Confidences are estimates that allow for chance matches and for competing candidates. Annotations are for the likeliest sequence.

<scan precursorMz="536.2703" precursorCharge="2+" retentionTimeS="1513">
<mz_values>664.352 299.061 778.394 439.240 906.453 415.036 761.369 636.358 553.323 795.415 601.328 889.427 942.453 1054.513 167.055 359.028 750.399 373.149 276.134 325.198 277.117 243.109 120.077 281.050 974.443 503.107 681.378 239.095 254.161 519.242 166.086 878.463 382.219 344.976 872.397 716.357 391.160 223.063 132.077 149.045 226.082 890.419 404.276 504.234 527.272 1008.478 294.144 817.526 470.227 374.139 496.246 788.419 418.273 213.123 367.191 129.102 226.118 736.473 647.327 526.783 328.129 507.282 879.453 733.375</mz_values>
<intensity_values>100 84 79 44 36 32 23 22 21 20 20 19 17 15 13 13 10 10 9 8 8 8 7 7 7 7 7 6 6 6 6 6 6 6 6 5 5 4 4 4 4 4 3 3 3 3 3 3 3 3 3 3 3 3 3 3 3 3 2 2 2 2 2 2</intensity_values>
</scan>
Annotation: y1 at 166.086, y2 at 294.144, b2 at 254.161, b3 at 325.198, b4 at 382.219, b5 at 439.240, b7 at 664.352, b8 at 778.394, b9 at 906.453, y2-H2O at 276.134, y2-NH3 at 277.117, y3-NH3 at 391.160, b7-NH3 at 647.327, b8-NH3 at 761.369, b9-NH3 at 889.427, a7 at 636.358, a8 at 750.399, a9 at 878.463, PQ internal at 226.118, QN internal at 243.109
Potential peptides:
* RPAGGPQNQF [firm, 99%]
Mods: none; Theoretical neutral mass: 1070.5257 Da; Intensity explained: 51%; Bond coverage: 7 of 9; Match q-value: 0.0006; From protein: AT-rich interactive domain-containing protein 1A (ARID1A, O14497); Protein positions: 1446-1455; Neutral mass: 1070.526 Da; Order not fixed by the main ion series: R1-P2, P6-Q7

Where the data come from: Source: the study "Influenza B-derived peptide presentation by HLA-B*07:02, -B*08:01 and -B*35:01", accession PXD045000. The sample material stems from Homo sapiens. Sample conditions: strain: C1R.B*07:02; material: B-lymphoblastoid cells; genotype: transfected with HLA-B*07:02; treatment: uninfected; extract: HLA class I peptides immunopurified with W6/32 antibody; fraction: pool 8. These are peptides measured without any protease digest. Spectrometer: Q Exactive.